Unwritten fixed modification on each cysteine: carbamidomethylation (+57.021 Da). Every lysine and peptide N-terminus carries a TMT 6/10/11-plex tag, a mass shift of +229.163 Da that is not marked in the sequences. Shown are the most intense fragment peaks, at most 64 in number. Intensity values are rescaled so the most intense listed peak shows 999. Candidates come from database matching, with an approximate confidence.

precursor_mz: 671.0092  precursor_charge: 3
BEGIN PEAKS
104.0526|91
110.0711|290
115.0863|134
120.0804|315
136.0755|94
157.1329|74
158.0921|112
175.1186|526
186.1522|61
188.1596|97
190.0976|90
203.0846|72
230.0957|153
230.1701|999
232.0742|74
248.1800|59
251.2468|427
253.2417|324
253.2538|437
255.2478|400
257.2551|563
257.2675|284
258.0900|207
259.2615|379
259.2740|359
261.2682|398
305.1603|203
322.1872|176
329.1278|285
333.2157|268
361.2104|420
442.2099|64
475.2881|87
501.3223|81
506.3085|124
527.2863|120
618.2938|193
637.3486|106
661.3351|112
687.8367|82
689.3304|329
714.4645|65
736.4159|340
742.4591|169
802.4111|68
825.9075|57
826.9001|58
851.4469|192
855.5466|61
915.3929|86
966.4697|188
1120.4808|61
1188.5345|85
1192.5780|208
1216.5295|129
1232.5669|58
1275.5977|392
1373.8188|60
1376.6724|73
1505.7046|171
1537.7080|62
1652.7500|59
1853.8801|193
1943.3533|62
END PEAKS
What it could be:
1. MPCAISRDDVMAIFR (99%)
Mods: only the fixed ones
Elemental formula: C83[13C]4H144N23[15N]O24S3
Calculated mass: 2010.0052 Da
Precursor mass error: +0.3 ppm
Bonds covered: 11 of 14
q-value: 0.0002
Protein: Vitellogenin domain-containing protein (MGAL_10B076141, A0A8B6HLJ4)
Measured neutral mass: 2010.006 Da
Order not shown by the fragments: P2-C3, S6-R7, A12-I13
Assignments: y1 175.1186, y2 322.1872, y4 506.3085, y5 637.3486, y6 736.4159, y7 851.4469, y8 966.4697, y14^2+ 825.9075, b1 361.2104, b3 618.2938, b4 689.3304, b5 802.4111, b9 1275.5977, b10^2+ 687.8367, b11 1505.7046, y1-NH3 158.0921, y2-NH3 305.1603, y10-NH3 1192.5780, a1 333.2157, a4 661.3351, PCA internal 329.1278, PCAI internal 442.2099, imm M 104.0526, imm F 120.0804, tag ion 230.1701

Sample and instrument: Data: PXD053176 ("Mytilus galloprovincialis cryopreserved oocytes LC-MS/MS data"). Sampled organism(s): Mytilus galloprovincialis. Proteolysis: trypsin. Source instrument: LTQ Orbitrap Elite.